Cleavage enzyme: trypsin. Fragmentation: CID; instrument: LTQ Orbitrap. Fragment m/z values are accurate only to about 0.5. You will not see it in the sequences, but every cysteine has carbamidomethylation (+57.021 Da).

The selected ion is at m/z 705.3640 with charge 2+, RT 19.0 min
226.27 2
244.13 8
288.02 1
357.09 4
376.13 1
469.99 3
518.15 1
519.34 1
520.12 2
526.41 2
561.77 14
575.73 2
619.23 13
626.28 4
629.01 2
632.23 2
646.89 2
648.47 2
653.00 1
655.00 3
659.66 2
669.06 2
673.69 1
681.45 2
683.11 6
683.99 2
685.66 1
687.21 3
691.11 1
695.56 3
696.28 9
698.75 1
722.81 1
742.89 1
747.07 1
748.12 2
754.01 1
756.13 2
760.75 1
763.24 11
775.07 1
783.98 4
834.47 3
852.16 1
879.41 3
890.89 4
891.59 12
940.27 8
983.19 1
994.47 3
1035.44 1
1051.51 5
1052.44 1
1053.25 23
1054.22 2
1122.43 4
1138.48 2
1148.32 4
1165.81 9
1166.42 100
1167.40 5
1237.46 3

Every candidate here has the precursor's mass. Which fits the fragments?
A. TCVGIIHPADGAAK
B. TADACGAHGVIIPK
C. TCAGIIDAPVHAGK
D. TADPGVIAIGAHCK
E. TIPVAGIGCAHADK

It is B, TADACGAHGVIIPK. The b and y ion matches total 6 for A, 23 for B, 3 for C, 9 for D and 5 for E.

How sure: near certain, 99%
Fragment assignments:
y2+ 244.13
y3+ 357.09
y4+ 469.99
y10++ 526.41
y11++ 561.77
y12++ 619.23
y6+ 626.28
b7-H2O+ 629.01
y13++ 655.00
prec-H2O++ 696.28
y7+ 763.24
b8+ 783.98
y8+ 834.47
y9+ 891.59
b10+ 940.27
y10+ 1051.51
y10+ M+1 1052.44
b11+ 1053.25
b11+ M+1 1054.22
y11+ 1122.43
b12-H2O+ 1148.32
b12+ 1166.42
b12+ M+1 1167.40
y12+ 1237.46